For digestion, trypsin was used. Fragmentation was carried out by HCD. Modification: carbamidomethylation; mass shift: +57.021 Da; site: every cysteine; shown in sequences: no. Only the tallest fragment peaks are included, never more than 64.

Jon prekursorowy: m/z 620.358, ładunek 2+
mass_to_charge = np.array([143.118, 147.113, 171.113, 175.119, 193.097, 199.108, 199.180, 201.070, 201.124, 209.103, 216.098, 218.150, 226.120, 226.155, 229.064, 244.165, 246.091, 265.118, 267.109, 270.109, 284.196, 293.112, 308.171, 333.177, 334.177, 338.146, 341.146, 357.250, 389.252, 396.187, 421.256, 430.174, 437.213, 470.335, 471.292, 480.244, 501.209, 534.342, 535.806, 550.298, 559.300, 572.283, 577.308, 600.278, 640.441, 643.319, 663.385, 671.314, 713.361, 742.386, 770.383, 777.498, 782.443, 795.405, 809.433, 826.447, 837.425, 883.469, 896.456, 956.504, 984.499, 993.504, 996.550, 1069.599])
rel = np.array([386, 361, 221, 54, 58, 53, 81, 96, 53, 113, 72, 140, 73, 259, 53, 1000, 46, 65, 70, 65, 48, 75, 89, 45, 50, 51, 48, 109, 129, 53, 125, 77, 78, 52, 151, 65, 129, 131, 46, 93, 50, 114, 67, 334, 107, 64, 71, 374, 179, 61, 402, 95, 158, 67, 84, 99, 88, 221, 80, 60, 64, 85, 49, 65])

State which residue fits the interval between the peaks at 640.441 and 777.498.
They sit 137.057 apart, and that matches histidine (H) (residue mass 137.059).

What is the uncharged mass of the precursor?
The calculation (m/z − 1.00728) × 2 returns 1238.701 Da.

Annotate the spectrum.
| m/z | ion |
|---|---|
| 147.113 | y1 |
| 244.165 | y2 |
| 357.250 | y3 |
| 470.335 | y4 |
| 640.441 | y6 |
| 777.498 | y7 |
| 389.252 | y7(2+) |
| 1069.599 | y9 |
| 171.113 | b2 |
| 334.177 | b3 |
| 600.278 | b5 |
| 671.314 | b6 |
| 770.383 | b7 |
| 883.469 | b8 |
| 996.550 | b9 |
| 226.155 | y2-H2O |
| 143.118 | a2 |
| 572.283 | a5 |
| 643.319 | a6 |
| 742.386 | a7 |
| 209.103 | internal HA |
| 265.118 | internal YE-CO |
| 267.109 | internal EH |
| 284.196 | internal AVI |
| 293.112 | internal YE |
| 308.171 | internal HAV |
| 338.146 | internal EHA |
| 421.256 | internal HAVI |
| 430.174 | internal YEH |
| 437.213 | internal EHAV |
| 501.209 | internal YEHA |

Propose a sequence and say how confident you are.
AVYEHAVILPK
ID confidence: firm, 99%

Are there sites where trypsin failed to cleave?
None present.

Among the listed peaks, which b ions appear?
b2, b3, b5, b6, b7, b8 and b9.

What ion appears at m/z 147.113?
The peak at m/z 147.113 is y1: the last residue (K), charge 1+.